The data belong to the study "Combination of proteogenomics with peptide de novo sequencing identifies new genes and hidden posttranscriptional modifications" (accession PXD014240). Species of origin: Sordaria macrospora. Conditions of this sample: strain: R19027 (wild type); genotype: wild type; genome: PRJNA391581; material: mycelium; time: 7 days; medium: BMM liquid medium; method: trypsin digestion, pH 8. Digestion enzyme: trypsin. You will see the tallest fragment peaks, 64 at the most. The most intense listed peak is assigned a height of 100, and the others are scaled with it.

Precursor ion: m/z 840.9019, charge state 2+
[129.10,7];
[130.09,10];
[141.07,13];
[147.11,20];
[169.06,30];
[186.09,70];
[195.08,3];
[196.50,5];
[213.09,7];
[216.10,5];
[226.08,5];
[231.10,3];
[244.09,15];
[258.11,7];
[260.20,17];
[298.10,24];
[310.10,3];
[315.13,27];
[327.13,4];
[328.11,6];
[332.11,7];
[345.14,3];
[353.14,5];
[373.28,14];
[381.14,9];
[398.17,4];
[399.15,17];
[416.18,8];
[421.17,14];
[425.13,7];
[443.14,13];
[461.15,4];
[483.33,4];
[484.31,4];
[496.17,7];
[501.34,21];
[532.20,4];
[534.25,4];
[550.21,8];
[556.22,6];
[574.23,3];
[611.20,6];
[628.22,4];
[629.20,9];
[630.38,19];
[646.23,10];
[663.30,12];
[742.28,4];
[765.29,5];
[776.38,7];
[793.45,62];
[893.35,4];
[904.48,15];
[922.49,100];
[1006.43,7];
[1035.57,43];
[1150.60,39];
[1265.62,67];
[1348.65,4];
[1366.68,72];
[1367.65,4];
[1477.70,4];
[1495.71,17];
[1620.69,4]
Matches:
  ANETDDIEYEQIIK (99%)
Molecular formula: C72H113N17O29 | Backbone bonds with an ion: 12 of 13 | Source protein: Cofilin (SMACR_12757, A0A8S9A0L3) | Position in protein: 114-127 | Observed mass: 1679.789 Da | Stretches of unproven order: A1-N2
Interpreted peaks:
147.11,y1
260.20,y2
373.28,y3
501.34,y4
630.38,y5
793.45,y6
922.49,y7
1035.57,y8
1150.60,y9
1265.62,y10
1366.68,y11
1495.71,y12
186.09,b2
315.13,b3
416.18,b4
646.23,b6
129.10,y1-18
130.09,y1-17
483.33,y4-18
484.31,y4-17
904.48,y7-18
1477.70,y12-18
169.06,b2-17
298.10,b3-17
398.17,b4-18
399.15,b4-17
628.22,b6-18
629.20,b6-17
742.28,b7-17
213.09,internal ET-18
216.10,internal NE-28
226.08,internal NE-18
231.10,internal ET
244.09,internal NE
258.11,internal EQ
327.13,internal NET-18
332.11,internal TDD
345.14,internal NET
421.17,internal YEQ
534.25,internal YEQI
550.21,internal EYEQ